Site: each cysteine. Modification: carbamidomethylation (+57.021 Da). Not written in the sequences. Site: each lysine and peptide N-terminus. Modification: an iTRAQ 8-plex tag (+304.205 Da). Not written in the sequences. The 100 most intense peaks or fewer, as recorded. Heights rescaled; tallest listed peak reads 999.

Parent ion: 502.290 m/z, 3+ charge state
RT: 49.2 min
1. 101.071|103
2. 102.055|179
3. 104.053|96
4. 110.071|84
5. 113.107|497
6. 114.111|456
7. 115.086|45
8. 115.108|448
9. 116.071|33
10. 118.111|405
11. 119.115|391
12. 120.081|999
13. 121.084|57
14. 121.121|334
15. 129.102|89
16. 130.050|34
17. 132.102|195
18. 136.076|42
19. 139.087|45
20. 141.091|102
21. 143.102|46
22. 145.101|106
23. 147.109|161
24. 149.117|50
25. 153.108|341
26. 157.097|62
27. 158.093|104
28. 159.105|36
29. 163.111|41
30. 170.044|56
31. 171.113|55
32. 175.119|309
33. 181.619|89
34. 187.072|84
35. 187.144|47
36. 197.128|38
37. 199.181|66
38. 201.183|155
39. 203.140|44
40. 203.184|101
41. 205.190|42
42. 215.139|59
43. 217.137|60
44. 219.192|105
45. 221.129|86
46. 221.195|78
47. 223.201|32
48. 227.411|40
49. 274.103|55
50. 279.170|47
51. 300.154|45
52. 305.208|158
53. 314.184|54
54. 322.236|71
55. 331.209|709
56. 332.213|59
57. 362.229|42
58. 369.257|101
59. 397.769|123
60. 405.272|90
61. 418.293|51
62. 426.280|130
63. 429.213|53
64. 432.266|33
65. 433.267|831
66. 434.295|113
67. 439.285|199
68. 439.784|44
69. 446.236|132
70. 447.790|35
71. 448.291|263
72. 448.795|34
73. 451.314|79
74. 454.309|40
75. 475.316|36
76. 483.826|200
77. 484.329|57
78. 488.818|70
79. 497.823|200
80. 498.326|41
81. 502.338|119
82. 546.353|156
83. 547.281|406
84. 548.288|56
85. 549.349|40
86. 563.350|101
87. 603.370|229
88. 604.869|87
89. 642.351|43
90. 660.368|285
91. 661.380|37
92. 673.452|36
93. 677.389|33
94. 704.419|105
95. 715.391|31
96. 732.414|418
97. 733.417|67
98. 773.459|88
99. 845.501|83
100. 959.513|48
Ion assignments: 101.071 = Q immonium | 102.055 = E immonium | 113.107 = tag reporter | 114.111 = tag reporter | 115.108 = tag reporter | 118.111 = tag reporter | 119.115 = tag reporter | 121.121 = tag reporter | 129.102 = int(GV-CO) | 157.097 = int(GV) | 158.093 = y1-NH3 | 171.113 = int(LG) | 175.119 = y1 | 187.072 = int(GE) | 187.144 = int(LT-CO) | 197.128 = int(LT-H2O) | 215.139 = int(LT) | 274.103 = int(TDG) | 300.154 = int(LGE) | 314.184 = y3-NH3 | 331.209 = y3 | 332.213 = y3 iso1 | 405.272 = a1 | 429.213 = y4-NH3 | 433.267 = b1 | 446.236 = y4 | 546.353 = b2 | 547.281 = y5 | 548.288 = y5 iso1 | 603.370 = b3 | 642.351 = y6-H2O | 660.368 = y6 | 704.419 = a4 | 715.391 = b4-NH3 | 732.414 = b4 | 733.417 = b4 iso1 | 773.459 = y7 | 845.501 = b5 | 959.513 = y9
Best hit: QLGELLTDGVR (0.99)
Modifications: only the fixed ones | Monoisotopic mass: 1503.8564 Da | Cleavages seen: 9 of 10 | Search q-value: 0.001 | Taxon: Capra hircus | Measured neutral mass: 1503.848 Da

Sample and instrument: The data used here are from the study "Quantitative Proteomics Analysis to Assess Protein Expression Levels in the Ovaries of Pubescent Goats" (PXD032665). Species sampled: Capra hircus. Recorded for this sample: strain: Anhui white goat; material: ovary; itraq mix: prepubertal and pubertal ovaries. Cleavage enzyme: trypsin. The mass spectrometer was Q Exactive HF.